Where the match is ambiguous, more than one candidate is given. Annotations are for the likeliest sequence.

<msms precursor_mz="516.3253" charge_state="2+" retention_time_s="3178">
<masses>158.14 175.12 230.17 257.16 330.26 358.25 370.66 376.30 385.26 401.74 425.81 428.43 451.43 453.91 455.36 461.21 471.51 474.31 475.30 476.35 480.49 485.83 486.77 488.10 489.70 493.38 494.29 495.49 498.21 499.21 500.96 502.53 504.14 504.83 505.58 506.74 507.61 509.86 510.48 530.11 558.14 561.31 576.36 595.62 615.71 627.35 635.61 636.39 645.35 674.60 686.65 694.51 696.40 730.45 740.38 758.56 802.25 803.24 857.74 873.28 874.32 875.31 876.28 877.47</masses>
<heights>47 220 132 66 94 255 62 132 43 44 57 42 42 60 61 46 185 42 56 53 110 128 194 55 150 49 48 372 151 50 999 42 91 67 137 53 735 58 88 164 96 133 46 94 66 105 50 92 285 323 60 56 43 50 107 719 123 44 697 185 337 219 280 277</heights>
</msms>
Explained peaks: 175.12 (y_1+) | 474.31 (y_4+) | 561.31 (y_5+) | 674.60 (y_6+) | 358.25 (b_1+) | 471.51 (b_2+) | 645.35 (b_4+) | 758.56 (b_5+) | 857.74 (b_6+) | 158.14 (y_1-NH3+) | 257.16 (y_2-NH3+) | 627.35 (b_4-H2O+) | 740.38 (b_5-H2O+) | 330.26 (a_1+) | 507.61 (precursor-H2O++)
Interpretation: [TMT6plex]-QLSSLVR
Confidence: 0.50
Next best: [TMT6plex]-QISSLVR (confidence 0.50)
Measured neutral mass: 1030.636 Da

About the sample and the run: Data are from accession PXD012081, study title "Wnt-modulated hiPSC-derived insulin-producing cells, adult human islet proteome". Origin (species): Homo sapiens. The sample: run type: fraction series; material: hiPSC-derived pancreatic endocrine cells and adult pancreatic islets (mixed in TMT pool); extract: basic pH reversed-phase peptide fraction. Digestion of the proteins employed trypsin. How were the spectra acquired? On Orbitrap Fusion, using CID. Expect fragment mass errors of up to 0.5 m/z.